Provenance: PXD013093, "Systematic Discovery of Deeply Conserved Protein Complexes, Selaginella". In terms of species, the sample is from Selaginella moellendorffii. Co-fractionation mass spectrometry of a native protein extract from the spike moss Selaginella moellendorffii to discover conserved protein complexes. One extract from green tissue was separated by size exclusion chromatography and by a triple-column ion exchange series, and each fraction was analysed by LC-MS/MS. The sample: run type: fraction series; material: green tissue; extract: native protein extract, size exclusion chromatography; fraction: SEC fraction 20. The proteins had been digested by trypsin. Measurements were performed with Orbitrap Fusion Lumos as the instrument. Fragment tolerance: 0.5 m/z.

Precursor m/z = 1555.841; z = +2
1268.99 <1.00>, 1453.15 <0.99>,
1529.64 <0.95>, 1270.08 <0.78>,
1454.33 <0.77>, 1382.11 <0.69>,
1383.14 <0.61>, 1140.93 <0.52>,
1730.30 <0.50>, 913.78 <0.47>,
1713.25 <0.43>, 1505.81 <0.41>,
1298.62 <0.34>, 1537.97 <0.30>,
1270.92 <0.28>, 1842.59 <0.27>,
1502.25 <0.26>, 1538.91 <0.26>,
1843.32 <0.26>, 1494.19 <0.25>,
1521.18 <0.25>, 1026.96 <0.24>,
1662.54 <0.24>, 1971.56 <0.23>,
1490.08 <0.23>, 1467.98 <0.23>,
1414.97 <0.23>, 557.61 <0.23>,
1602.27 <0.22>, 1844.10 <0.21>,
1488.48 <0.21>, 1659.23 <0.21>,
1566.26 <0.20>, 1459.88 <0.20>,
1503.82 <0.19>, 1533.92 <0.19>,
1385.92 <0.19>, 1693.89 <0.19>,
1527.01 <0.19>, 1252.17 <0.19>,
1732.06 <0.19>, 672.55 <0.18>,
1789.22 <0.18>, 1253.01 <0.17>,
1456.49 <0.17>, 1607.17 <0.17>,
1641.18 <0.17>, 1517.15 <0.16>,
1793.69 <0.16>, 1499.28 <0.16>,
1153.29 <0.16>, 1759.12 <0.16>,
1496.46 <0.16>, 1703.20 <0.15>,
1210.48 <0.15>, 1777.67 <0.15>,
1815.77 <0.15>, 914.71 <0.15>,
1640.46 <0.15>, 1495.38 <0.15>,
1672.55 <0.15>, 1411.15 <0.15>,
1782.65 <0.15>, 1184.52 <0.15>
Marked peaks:
m/z 557.61: y5
m/z 672.55: y6
m/z 913.78: y9
m/z 914.71: y9+i
m/z 1026.96: y10
m/z 1140.93: y11
m/z 1268.99: y12
m/z 1270.08: y12+i
m/z 1298.62: y24^2
m/z 1382.11: y13
m/z 1383.14: y13+i
m/z 1453.15: y14
m/z 1454.33: y14+i
m/z 1566.26: y15
m/z 1641.18: b15-H2O
m/z 1659.23: b15
m/z 1713.25: y16
m/z 1730.30: b16
m/z 1843.32: b17
Peptide candidates:
1. IVESSPALQQSEEFLAIQNLGAIDILGVR [fairly high]
PTMs: none | Monoisotopic mass: 3109.6659 Da | Intensity explained: 47% | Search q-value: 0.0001 | From protein: Amine oxidase domain-containing protein (SELMODRAFT_180688, D8SL13) | Residues: 314-342 | Organism: Selaginella moellendorffii